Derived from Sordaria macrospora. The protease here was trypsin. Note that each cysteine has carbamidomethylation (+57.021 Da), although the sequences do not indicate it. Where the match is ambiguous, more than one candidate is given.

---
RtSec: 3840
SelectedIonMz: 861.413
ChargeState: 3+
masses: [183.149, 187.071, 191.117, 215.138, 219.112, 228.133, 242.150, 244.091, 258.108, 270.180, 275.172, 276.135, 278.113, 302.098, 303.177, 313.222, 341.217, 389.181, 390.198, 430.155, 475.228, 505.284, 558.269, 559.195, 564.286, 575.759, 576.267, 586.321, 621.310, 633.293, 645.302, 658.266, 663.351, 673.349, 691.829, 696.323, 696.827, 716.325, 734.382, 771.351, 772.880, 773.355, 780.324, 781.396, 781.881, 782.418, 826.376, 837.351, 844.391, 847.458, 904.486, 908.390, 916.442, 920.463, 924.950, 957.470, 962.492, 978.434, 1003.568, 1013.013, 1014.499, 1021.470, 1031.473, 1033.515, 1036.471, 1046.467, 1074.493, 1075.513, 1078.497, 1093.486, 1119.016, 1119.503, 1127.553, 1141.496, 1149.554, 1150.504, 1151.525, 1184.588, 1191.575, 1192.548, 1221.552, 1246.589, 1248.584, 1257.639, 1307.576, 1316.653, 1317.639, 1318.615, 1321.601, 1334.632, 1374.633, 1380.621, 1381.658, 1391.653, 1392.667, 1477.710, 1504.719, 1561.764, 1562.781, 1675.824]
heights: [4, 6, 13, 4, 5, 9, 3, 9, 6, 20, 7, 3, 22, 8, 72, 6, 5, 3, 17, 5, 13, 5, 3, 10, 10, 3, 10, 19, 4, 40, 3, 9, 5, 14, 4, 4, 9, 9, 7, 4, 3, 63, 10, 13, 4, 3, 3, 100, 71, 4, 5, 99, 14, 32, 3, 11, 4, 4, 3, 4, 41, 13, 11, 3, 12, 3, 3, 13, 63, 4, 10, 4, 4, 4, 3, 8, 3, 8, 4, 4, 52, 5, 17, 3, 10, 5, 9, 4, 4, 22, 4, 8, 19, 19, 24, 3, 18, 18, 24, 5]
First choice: DADQEVIQHGGALGLGIAGM[Oxidation]GTGDQR
Certainty: very strong, 99%
Modifications: oxidation on M20; Monoisotopic mass: 2581.2191 Da; Bonds covered: 21 of 25; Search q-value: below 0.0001; From protein: 26S proteasome regulatory subunit RPN2 (SMACR_08623, A0A8S8ZDR2); Position in protein: 545-570; Organism: Sordaria macrospora; Observed mass: 2581.217 Da; Order not shown by the fragments: D1-A2, Q8-H9, G23-D24, Q25-R26
Peak labels: 187.07 b2, 228.13 GLG internal, 242.15 IQ internal, 244.09 DQ internal, 258.11 QE internal, 302.10 b3, 303.18 y2, 430.16 b4, 475.23 y4, 558.27 y5-H2O, 559.20 b5, 575.76 b11^2, 576.27 y5, 633.29 y6, 658.27 b6, 696.32 b14^2, 771.35 b7, 772.88 b16-NH3^2, 773.36 y8-CH4SO, 780.32 y7, 781.40 b16^2, 837.35 y8, 844.39 y9-CH4SO, 908.39 y9, 957.47 y10-CH4SO, 1014.50 y11-CH4SO, 1021.47 y10, 1036.47 b9, 1074.49 b23-NH3^2, 1078.50 y11, 1093.49 b10, 1150.50 b11, 1191.58 y12, 1221.55 b12, 1248.58 y13, 1334.63 b13, 1374.63 b14-NH3, 1391.65 b14, 1392.67 b14+i, 1504.72 b15, 1561.76 b16
Looks chimeric with: GVLAPMSTDITEPLM[Oxidation]K/2 at m/z 859.94, with 270.18 b3, 341.22 b4, 847.46 y7, 1562.78 y14